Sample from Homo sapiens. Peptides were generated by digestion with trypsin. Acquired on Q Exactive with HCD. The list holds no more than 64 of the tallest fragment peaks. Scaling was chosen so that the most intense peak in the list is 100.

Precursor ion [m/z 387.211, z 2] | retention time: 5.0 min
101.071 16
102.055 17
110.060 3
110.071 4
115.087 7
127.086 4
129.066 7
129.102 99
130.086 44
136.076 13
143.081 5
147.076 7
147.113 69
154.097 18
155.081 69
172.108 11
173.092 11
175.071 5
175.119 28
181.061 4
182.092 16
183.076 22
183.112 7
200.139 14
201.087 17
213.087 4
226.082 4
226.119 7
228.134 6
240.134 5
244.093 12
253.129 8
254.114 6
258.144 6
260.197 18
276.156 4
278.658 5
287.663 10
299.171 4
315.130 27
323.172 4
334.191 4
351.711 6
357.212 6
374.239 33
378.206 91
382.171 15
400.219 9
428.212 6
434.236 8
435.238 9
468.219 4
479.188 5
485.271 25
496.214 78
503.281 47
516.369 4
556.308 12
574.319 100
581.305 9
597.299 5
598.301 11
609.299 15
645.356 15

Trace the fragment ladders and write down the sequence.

For the precursor at m/z 387.211 in charge state 2+, the neutral mass is 772.407 Da.

Start at 19.018 (water plus a proton) and follow the y series from the C-terminus:
y1 147.113: +128.095 = K
y2 260.197: +113.084 = L/I
y3 374.239: +114.042 = N
y4 503.281: +129.042 = E
y5 574.319: +71.038 = A
y6 645.356: +71.037 = A
Final y -> MH+: 128.06 = Q

Peptide: QAAENIK | calculated mass: 772.408 Da. Caveat: nothing in these steps tells L from I.

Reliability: confident, 99%
Matched peaks: y1 = 147.113 | y2 = 260.197 | y3 = 374.239 | y4 = 503.281 | y5 = 574.319 | y5++ = 287.663 | y6 = 645.356 | y1-H2O = 129.102 | y1-NH3 = 130.086 | y3-NH3 = 357.212 | y4-H2O = 485.271 | y5-H2O = 556.308 | y5-H2O++ = 278.658 | b2-H2O = 182.092 | b2-NH3 = 183.076 | b3-H2O = 253.129 | b3-NH3 = 254.114 | b4-H2O = 382.171 | b5-H2O = 496.214 | b6-H2O = 609.299 | a1 = 101.071 | a2 = 172.108 | precursor-H2O++ = 378.206 | internal AA-CO = 115.087 | internal AA = 143.081 | internal AE-CO = 173.092 | internal NI-CO = 200.139 | internal AE = 201.087 | internal EN-H2O = 226.082 | internal NI = 228.134 | internal EN = 244.093 | internal AEN = 315.130 | internal AENI = 428.212 | imm. E = 102.055